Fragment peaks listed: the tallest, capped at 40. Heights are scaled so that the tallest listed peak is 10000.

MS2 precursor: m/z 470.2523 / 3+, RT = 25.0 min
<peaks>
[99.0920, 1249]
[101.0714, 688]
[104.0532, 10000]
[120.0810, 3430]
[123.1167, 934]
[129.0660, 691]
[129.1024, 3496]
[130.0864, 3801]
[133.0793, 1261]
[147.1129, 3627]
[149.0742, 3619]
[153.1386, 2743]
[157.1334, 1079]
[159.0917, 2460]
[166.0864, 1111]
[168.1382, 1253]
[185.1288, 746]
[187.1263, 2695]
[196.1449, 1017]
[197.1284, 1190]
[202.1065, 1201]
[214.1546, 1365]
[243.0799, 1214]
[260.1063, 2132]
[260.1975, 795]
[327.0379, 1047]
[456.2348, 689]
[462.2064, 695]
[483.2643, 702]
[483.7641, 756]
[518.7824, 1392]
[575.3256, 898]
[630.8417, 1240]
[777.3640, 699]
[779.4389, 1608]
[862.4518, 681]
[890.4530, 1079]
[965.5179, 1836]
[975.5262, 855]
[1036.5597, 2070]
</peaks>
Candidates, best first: {"MQIAWSREFLK": 0.99}
PTMs: none; Elemental formula: C65H101N17O16S; Error: +1.3 ppm; Bonds covered: 6 of 10; Taxon: Homo sapiens; Measured neutral mass: 1407.735 Da; Order not shown by the fragments: M1-Q2, S6-F9
Assignments: 101.0714 Q immonium, 104.0532 M immonium, 120.0810 F immonium, 129.1024 y1-H2O, 130.0864 y1-NH3, 147.1129 y1, 157.1334 internal IA-CO, 159.0917 W immonium, 185.1288 internal IA, 243.0799 b2-NH3, 260.1063 b2, 260.1975 y2, 483.2643 y7++, 483.7641 y7++ iso1, 518.7824 y8++, 575.3256 y9++, 630.8417 y10-NH3++, 779.4389 y6, 965.5179 y7, 1036.5597 y8

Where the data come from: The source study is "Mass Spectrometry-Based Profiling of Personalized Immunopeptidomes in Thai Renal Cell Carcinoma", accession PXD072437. Sample organism: Homo sapiens. Recorded for this sample: material: kidney tumour tissue; clinical group: renal cell carcinoma; extract: HLA class I immunopeptides (W6/32 immunoprecipitation); fraction: 6. Was there a digestion step? No, the peptides were measured without protease treatment. MS used: Q Exactive HF.